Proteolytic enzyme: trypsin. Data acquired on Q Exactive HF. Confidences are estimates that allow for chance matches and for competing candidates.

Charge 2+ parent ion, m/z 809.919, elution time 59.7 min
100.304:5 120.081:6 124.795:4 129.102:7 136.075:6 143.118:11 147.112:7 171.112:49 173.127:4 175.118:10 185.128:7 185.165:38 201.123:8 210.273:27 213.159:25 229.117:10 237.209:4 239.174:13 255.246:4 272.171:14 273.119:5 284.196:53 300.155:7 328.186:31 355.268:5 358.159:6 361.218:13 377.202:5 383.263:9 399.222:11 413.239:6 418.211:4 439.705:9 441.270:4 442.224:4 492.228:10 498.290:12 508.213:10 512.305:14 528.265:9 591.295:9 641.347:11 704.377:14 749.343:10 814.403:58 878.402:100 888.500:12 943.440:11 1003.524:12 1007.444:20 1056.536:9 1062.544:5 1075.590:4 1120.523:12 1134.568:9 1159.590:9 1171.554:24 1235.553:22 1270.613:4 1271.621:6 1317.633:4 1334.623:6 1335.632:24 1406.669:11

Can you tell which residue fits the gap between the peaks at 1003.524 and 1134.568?
Taking the difference yields 131.044, in agreement with methionine (M), residue mass 131.040.

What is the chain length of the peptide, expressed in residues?
15 residues in total.

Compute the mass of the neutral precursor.
1617.823 Da, which is the difference m/z − 1.00728 multiplied by 2.

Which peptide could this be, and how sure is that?
VLASNMDAIIVDTEK (near certain, 99%)

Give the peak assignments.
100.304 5 n/a
120.081 6 n/a
124.795 4 n/a
129.102 7 y1-H2O
136.075 6 n/a
143.118 11 n/a
147.112 7 y1
171.112 49 n/a
173.127 4 n/a
175.118 10 n/a
185.128 7 n/a
185.165 38 a2
201.123 8 n/a
210.273 27 n/a
213.159 25 b2
229.117 10 n/a
237.209 4 n/a
239.174 13 n/a
255.246 4 n/a
272.171 14 n/a
273.119 5 int(ASN)
284.196 53 b3
300.155 7 int(DAI)
328.186 31 int(IVD)
355.268 5 n/a
358.159 6 n/a
361.218 13 n/a
377.202 5 y3
383.263 9 n/a
399.222 11 n/a
413.239 6 int(DAII)
418.211 4 n/a
439.705 9 n/a
441.270 4 int(IIVD)
442.224 4 n/a
492.228 10 y4
498.290 12 n/a
508.213 10 n/a
512.305 14 n/a
528.265 9 n/a
591.295 9 y5
641.347 11 n/a
704.377 14 y6
749.343 10 n/a
814.403 58 n/a
878.402 100 n/a
888.500 12 y8
943.440 11 n/a
1003.524 12 y9
1007.444 20 n/a
1056.536 9 n/a
1062.544 5 n/a
1075.590 4 n/a
1120.523 12 n/a
1134.568 9 y10
1159.590 9 n/a
1171.554 24 n/a
1235.553 22 n/a
1270.613 4 n/a
1271.621 6 n/a
1317.633 4 y12-H2O
1334.623 6 n/a
1335.632 24 y12
1406.669 11 y13

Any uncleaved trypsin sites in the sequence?
No site was missed.

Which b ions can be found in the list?
b2 and b3.

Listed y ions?
y1, y3, y4, y5, y6, y8, y9, y10, y12 and y13.

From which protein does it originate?
Structural maintenance of chromosomes protein (LOC116286877, A0A6P8H0W8, Actinia tenebrosa), residues 534 to 548.